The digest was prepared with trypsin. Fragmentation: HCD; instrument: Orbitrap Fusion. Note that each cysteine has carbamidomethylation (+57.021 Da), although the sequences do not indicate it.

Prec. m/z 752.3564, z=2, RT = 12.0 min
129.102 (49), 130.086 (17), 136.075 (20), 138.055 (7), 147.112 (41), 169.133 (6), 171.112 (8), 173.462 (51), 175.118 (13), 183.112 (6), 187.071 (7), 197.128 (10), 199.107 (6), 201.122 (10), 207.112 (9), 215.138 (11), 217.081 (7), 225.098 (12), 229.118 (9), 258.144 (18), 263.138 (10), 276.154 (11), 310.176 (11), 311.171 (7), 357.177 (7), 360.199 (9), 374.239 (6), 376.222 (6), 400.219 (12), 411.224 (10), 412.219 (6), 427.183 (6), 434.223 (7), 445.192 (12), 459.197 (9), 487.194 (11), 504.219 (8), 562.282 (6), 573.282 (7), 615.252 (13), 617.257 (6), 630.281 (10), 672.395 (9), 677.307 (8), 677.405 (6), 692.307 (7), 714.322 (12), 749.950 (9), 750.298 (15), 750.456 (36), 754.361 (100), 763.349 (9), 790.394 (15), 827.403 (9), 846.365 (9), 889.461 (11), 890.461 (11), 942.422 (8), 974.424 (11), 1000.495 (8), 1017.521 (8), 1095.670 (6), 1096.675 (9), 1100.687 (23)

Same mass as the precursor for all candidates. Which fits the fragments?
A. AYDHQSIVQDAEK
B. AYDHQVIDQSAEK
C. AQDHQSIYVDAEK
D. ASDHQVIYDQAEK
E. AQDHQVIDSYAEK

B
The b and y ions that match come to 6 for A, 13 for B, 2 for C, 2 for D and 2 for E.

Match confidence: 99%
Ions assigned:
  129.10 y1-18
  147.11 y1
  136.08 Imm-Y
  258.14 y2-18
  130.09 y1-17
  790.39 y7
  615.25 b5
  714.32 b6
  276.15 y2
  890.46 y8 isotope
  889.46 y8
  487.19 b4
  827.40 b7
  459.20 a4
  207.11 a2
  942.42 b8
  1000.50 y9-17
  677.31 y6
  1017.52 y9
  434.22 y4
  357.18 int. IDQ
  562.28 y5